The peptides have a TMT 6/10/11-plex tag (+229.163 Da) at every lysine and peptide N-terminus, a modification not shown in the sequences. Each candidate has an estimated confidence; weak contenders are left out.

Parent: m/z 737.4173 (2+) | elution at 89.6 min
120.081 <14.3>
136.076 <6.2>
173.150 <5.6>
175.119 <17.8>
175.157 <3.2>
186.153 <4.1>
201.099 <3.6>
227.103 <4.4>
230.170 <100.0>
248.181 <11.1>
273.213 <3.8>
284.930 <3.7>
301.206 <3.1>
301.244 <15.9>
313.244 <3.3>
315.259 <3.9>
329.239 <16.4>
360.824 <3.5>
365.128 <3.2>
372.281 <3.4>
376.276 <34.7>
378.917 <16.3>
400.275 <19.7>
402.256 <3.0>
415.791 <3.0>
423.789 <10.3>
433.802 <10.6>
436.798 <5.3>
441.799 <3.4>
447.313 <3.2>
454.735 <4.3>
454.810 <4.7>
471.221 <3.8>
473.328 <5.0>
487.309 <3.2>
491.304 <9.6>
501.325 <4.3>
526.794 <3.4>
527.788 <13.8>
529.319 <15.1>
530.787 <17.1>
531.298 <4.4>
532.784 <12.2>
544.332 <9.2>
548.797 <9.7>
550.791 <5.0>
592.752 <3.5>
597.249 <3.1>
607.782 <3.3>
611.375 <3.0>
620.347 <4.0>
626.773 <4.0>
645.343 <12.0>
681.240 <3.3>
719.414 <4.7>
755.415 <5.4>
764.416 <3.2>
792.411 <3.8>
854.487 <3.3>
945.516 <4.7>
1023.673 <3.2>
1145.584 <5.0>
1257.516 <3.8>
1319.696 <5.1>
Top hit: VAEPEVEDK
ID confidence: almost certain, 99%
Formula: C59[13C]8H110N12[15N]2O22
Monoisotopic mass: 1472.8128 Da
Explained intensity: 45%
Precursor neutral mass: 1472.820 Da
Assignments:
120.081 <14.3> = n/a
136.076 <6.2> = n/a
173.150 <5.6> = n/a
175.119 <17.8> = n/a
175.157 <3.2> = n/a
186.153 <4.1> = n/a
201.099 <3.6> = n/a
227.103 <4.4> = n/a
230.170 <100.0> = whole tag
248.181 <11.1> = n/a
273.213 <3.8> = n/a
284.930 <3.7> = n/a
301.206 <3.1> = n/a
301.244 <15.9> = a1
313.244 <3.3> = n/a
315.259 <3.9> = n/a
329.239 <16.4> = b1
360.824 <3.5> = n/a
365.128 <3.2> = n/a
372.281 <3.4> = a2
376.276 <34.7> = y1
378.917 <16.3> = n/a
400.275 <19.7> = b2
402.256 <3.0> = n/a
415.791 <3.0> = n/a
423.789 <10.3> = n/a
433.802 <10.6> = n/a
436.798 <5.3> = n/a
441.799 <3.4> = n/a
447.313 <3.2> = n/a
454.735 <4.3> = n/a
454.810 <4.7> = n/a
471.221 <3.8> = n/a
473.328 <5.0> = n/a
487.309 <3.2> = n/a
491.304 <9.6> = y2
501.325 <4.3> = a3
526.794 <3.4> = n/a
527.788 <13.8> = n/a
529.319 <15.1> = b3
530.787 <17.1> = n/a
531.298 <4.4> = n/a
532.784 <12.2> = n/a
544.332 <9.2> = n/a
548.797 <9.7> = n/a
550.791 <5.0> = n/a
592.752 <3.5> = n/a
597.249 <3.1> = n/a
607.782 <3.3> = n/a
611.375 <3.0> = n/a
620.347 <4.0> = y3
626.773 <4.0> = n/a
645.343 <12.0> = n/a
681.240 <3.3> = n/a
719.414 <4.7> = y4
755.415 <5.4> = b5
764.416 <3.2> = n/a
792.411 <3.8> = n/a
854.487 <3.3> = b6
945.516 <4.7> = y6
1023.673 <3.2> = n/a
1145.584 <5.0> = y8
1257.516 <3.8> = n/a
1319.696 <5.1> = n/a

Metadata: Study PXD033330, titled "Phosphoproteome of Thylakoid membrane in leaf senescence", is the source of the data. organism=Arabidopsis thaliana. Experimental condition: material: leaf thylakoid membrane; extract: phosphopeptides (Fe3+-NTA IMAC enrichment); fraction: 03. Cleavage enzyme: trypsin. The instrument used was Q Exactive.